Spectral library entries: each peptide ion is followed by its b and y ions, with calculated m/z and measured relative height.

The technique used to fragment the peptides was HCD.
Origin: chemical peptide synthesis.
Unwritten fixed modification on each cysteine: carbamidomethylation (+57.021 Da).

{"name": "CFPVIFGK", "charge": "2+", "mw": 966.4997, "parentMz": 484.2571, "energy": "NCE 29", "peak_list": [[147.113, 29, "y(1)"], [204.134, 55, "y(2)"], [308.106, 153, "b(2)"], [330.708, 179, "y(6)++"], [351.203, 199, "y(3)"], [404.242, 15, "y(7)++"], [405.159, 12, "b(3)"], [464.287, 130, "y(4)"], [504.228, 10, "b(4)"], [563.355, 53, "y(5)"], [617.312, 9, "b(5)"], [660.408, 1000, "y(6)"], [807.476, 28, "y(7)"]]}

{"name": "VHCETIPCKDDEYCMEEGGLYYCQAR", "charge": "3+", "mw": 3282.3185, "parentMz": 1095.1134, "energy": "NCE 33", "peak_list": [[175.119, 179, "y(1)"], [237.135, 1000, "b(2)"], [246.156, 65, "y(2)"], [374.215, 99, "y(3)"], [397.165, 338, "b(3)"], [526.208, 130, "b(4)"], [534.245, 209, "y(4)"], [627.255, 309, "b(5)"], [697.309, 374, "y(5)"], [740.340, 509, "b(6)"], [824.343, 58, "b(13)++"], [860.372, 470, "y(6)"], [973.456, 147, "y(7)"], [1030.477, 334, "y(8)"], [1087.499, 856, "y(9)"], [1216.542, 452, "y(10)"], [1272.500, 239, "y(20)++"], [1345.584, 379, "y(11)"], [1355.572, 43, "b(11)"], [1476.625, 258, "y(12)"], [1524.103, 54, "y(24)++"], [1636.655, 193, "y(13)"], [1799.719, 73, "y(14)"]]}

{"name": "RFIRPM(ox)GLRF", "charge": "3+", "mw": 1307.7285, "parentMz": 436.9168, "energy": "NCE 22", "peak_list": [[166.086, 954, "y(1)"], [287.185, 498, "b(4)++"], [304.177, 133, "b(2)"], [368.694, 878, "y(6)++"], [492.293, 463, "y(4)"], [494.281, 248, "b(8)++"], [503.287, 325, "y(8)++"], [576.821, 1000, "y(9)++"], [736.381, 244, "y(6)"]]}